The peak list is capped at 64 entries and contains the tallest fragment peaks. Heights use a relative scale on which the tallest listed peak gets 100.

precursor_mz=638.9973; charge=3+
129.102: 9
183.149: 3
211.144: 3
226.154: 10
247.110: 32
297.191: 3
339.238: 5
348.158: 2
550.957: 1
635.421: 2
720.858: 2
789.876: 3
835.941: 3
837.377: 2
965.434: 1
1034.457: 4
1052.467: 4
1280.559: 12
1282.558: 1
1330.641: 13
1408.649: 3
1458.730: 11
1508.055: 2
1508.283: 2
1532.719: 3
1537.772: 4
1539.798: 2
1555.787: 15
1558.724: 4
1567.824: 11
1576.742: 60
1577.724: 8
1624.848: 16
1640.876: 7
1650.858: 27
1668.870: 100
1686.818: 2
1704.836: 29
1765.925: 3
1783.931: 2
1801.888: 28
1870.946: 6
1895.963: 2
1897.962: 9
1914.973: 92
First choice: LPKPAKPMSQMRMATPM
Est. probability: 0.99
Other contenders: -
Modifications: none | Theoretical neutral mass: 1913.9712 Da | Mass error: -0.6 ppm | Share of listed intensity explained: 80% | Cleavages seen: 11 of 16 | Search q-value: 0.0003 | Observed mass: 1913.970 Da
Peak assignments: {"183.149": "a2", "211.144": "b2", "226.154": "internal PK", "247.110": "y2", "297.191": "internal KPA", "339.238": "b3", "348.158": "y3", "635.421": "b6", "837.377": "y7", "965.434": "y8", "1034.457": "y9-18", "1052.467": "y9", "1280.559": "y11", "1408.649": "y12", "1558.724": "y14-18", "1567.824": "b14", "1576.742": "y14", "1640.876": "a15", "1650.858": "b15-18", "1668.870": "b15", "1686.818": "y15-18", "1704.836": "y15", "1765.925": "b16", "1801.888": "y16", "1914.973": "prec"}

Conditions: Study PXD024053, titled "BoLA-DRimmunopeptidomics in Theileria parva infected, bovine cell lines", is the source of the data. The sample analysed here came from Bos taurus. Immunopeptidomics of Theileria parva-infected bovine lymphocyte cell lines with defined BoLA genotypes, to identify parasite peptides presented by BoLA-I and BoLA-DR as candidate T-cell antigens. These runs hold BoLA-DR (ILA-21) eluted peptides from individual cell lines, split into pooled odd and even HPLC fractions. Enzyme field: none; sample not digested.